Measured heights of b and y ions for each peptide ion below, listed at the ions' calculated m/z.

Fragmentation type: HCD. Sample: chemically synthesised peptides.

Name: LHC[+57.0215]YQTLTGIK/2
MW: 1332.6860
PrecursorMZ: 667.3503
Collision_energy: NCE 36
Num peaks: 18
147.113 23 y1
251.150 100 b2
260.197 6 y2
317.218 15 y3
402.179 3 b6++
411.181 23 b3
418.266 27 y4
531.350 9 y5
574.244 2 b4
610.808 24 y10++
632.398 15 y6
702.303 4 b5
760.456 7 y7
803.350 9 b6
916.435 3 b7
923.520 20 y8
1074.504 4 b9
1083.550 41 y9

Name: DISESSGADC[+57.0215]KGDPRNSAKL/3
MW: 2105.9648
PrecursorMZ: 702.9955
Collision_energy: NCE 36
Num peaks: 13
132.102 5 y1
229.118 32 b2
260.197 10 y2
316.150 10 b3
393.235 45 y7++
623.322 8 y11++
744.865 8 y14++
785.463 100 y7
788.381 8 y15++
831.897 18 y16++
896.418 5 y17++
939.934 20 y18++
957.511 5 y9

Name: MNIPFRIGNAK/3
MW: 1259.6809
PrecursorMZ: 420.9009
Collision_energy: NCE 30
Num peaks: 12
147.113 12 y1
218.150 4 y2
246.091 29 b2
389.214 2 y4
403.238 7 y7++
451.764 100 y8++
502.298 3 y5
508.306 13 y9++
565.327 4 y10++
658.399 4 y6
805.468 8 y7
902.521 45 y8

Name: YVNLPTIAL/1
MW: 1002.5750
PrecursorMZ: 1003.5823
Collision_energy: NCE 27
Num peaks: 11
263.139 3 b2
316.223 3 y3
377.182 46 b3
490.266 29 b4
514.324 100 y5
587.319 4 b5
627.408 10 y6
688.366 15 b6
741.451 3 y7
801.451 31 b7
872.488 17 b8

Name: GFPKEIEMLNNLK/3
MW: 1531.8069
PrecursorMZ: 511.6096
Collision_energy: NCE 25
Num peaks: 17
147.113 1 y1
205.097 11 b2
301.187 2 y5++
366.707 4 y6++
374.240 1 y3
488.283 12 y4
559.287 1 b5
601.367 17 y5
616.339 4 y10++
664.866 100 y11++
672.372 3 b6
732.407 16 y6
801.414 9 b7
861.450 4 y7
932.455 3 b8
974.534 2 y8
1103.577 5 y9

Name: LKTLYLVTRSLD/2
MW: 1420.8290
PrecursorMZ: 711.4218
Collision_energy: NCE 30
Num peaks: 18
134.045 3 y1
242.186 56 b2
343.234 26 b3
456.318 9 b4
490.262 6 y4
544.845 4 b9++
588.361 7 b10++
591.310 23 y5
619.381 10 b5
644.903 7 b11++
654.880 27 y11++
690.378 37 y6
732.465 6 b6
803.462 52 y7
831.534 5 b7
966.525 66 y8
1079.609 36 y9
1180.657 100 y10

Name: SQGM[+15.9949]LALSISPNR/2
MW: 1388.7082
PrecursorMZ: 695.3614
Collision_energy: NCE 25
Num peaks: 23
175.119 5 y1
216.098 35 b2
273.119 12 b3
289.162 1 y2
386.215 43 y3
420.155 23 b4
473.247 91 y4
533.239 18 b5
559.305 1 y10++
586.331 28 y5
587.816 7 y11++
604.276 23 b6
651.845 2 y12++
673.363 100 y6
717.360 20 b7
786.447 74 y7
804.392 6 b8
857.484 71 y8
917.476 6 b9
970.568 35 y9
1004.508 6 b10
1117.603 6 y10
1174.625 46 y11

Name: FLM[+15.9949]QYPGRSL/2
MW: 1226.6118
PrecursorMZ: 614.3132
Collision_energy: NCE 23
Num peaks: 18
219.134 3 y2
261.160 13 b2
375.235 2 y3
408.195 18 b3
432.257 6 y4
484.237 51 y8++
505.250 7 b8++
529.309 100 y5
536.254 13 b4
540.779 11 y9++
548.766 8 b9++
692.373 33 y6
699.317 31 b5
796.370 1 b6
820.431 37 y7
967.467 30 y8
1009.492 3 b8
1080.551 2 y9

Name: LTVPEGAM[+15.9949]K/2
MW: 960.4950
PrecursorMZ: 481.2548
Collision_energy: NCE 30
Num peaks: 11
147.113 2 y1
215.139 24 b2
294.148 5 y2
324.655 36 y6++
365.185 1 y3
374.189 9 y7++
422.207 11 y4
551.249 5 y5
648.302 100 y6
747.371 22 y7
848.418 7 y8

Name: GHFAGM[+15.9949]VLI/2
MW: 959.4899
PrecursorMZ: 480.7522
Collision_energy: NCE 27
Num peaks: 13
132.102 15 y1
195.088 3 b2
245.186 16 y2
309.129 33 b6++
342.156 4 b3
358.663 11 b7++
413.193 3 b4
415.205 1 b8++
470.215 6 b5
617.250 60 b6
716.318 100 b7
766.417 2 y7
829.403 14 b8

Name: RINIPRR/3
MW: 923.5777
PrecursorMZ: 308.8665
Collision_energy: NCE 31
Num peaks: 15
175.119 55 y1
192.621 1 b3++
214.640 9 y3++
270.192 23 b2
271.182 6 y4++
328.204 13 y5++
331.220 2 y2
375.740 7 b6++
384.235 100 b3
384.746 64 y6++
428.273 18 y3
497.319 7 b4
594.372 3 b5
655.400 3 y5
768.484 1 y6

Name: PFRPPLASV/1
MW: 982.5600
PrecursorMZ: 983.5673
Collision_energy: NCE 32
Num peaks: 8
245.128 5 b2
401.230 80 b3
486.292 5 y5
583.345 100 y6
708.419 3 b6
739.446 5 y7
779.456 6 b7
866.488 7 b8

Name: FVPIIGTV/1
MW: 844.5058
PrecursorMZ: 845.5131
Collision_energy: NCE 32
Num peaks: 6
247.144 27 b2
344.197 26 b3
389.239 20 y4
457.281 17 b4
570.365 9 b5
599.376 100 y6

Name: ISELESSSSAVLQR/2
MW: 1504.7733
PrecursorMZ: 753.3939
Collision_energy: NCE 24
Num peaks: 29
175.119 12 y1
201.123 16 b2
303.178 15 y2
330.166 55 b3
416.262 40 y3
443.250 27 b4
515.330 15 y4
532.273 2 y10++
572.293 24 b5
586.367 17 y5
588.815 7 y11++
653.336 9 y12++
659.325 9 b6
673.399 25 y6
696.852 7 y13++
746.357 4 b7
760.431 37 y7
833.389 4 b8
847.463 36 y8
920.421 2 b9
934.495 100 y9
991.458 5 b10
1063.538 74 y10
1090.526 8 b11
1176.622 26 y11
1203.610 3 b12
1305.664 7 y12
1331.669 2 b13
1392.697 7 y13